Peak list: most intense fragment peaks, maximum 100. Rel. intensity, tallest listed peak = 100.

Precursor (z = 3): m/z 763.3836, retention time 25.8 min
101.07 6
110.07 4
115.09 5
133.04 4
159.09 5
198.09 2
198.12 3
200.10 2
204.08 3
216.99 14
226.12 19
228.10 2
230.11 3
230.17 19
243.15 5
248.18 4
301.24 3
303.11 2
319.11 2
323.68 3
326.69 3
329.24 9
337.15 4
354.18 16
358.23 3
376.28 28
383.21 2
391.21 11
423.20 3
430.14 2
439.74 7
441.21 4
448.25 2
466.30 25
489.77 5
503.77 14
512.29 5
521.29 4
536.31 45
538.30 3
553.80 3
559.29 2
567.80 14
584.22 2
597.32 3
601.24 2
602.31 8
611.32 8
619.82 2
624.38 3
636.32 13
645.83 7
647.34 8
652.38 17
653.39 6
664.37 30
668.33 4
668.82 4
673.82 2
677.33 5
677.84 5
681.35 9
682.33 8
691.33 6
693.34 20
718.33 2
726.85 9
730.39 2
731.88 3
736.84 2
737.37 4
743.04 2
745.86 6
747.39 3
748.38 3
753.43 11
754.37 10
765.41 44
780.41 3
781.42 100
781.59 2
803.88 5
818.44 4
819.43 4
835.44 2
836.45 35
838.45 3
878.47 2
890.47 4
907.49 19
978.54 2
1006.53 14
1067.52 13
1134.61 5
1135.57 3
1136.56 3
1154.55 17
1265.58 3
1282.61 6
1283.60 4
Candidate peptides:
#1 (+229.16)-VHWEPQQSC(+57.02)AATQC(+57.02)K(+229.16) | 99%
Modifications: a TMT 6/10/11-plex tag on the N-terminus, carbamidomethylation on C9, carbamidomethylation on C14 and a TMT 6/10/11-plex tag on K15
Elemental formula: C92[13C]8H156N26[15N]2O29S2
Monoisotopic mass: 2287.1244 Da
Precursor mass error: +2.0 ppm
Explained intensity: 75%
Bond coverage: 14 of 14
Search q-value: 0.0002
Protein match: BMP-binding endothelial regulator protein (Bmper, A6JYA2)
Protein positions: 616-630
Residues whose order the peaks leave open: none
What each peak is: 376.28: y(1)+, 536.31: y(2)+, 664.37: y(3)+, 765.41: y(4)+, 383.21: y(4)++, 836.45: y(5)+, 907.49: y(6)+, 1067.52: y(7)+, 1154.55: y(8)+, 1282.61: y(9)+, 329.24: b(1)+, 466.30: b(2)+, 652.38: b(3)+, 326.69: b(3)++, 781.42: b(4)+, 391.21: b(4)++, 878.47: b(5)+, 439.74: b(5)++, 1006.53: b(6)+, 503.77: b(6)++, 567.80: b(7)++, 611.32: b(8)++, 691.33: b(9)++, 726.85: b(10)++, 647.34: y(3)-NH3+, 748.38: y(4)-NH3+, 818.44: y(5)-H2O+, 819.43: y(5)-NH3+, 890.47: y(6)-NH3+, 1265.58: y(9)-NH3+, 745.86: y(11)-NH3++, 559.29: b(7)-NH3++, 602.31: b(8)-H2O++, 682.33: b(9)-H2O++, 718.33: b(10)-NH3++, 803.88: b(12)-H2O++, 301.24: a(1)+, 624.38: a(3)+, 753.43: a(4)+, 978.54: a(6)+, 198.12: internal PQ-CO, 226.12: internal PQ, 230.11: internal TQ, 303.11: internal C(+57.02)AA, 319.11: internal SC(+57.02)A, 354.18: internal PQQ, 441.21: internal PQQS, 601.24: internal PQQSC(+57.02), 101.07: immonium Q, 110.07: immonium H, 133.04: immonium C(cam), 159.09: immonium W, 230.17: tag ion

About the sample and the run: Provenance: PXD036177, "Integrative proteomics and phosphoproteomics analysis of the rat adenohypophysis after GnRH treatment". The sample comes from Rattus norvegicus. Proteins were subjected to digestion with trypsin. Acquisition details: instrument Q Exactive HF, fragmentation HCD.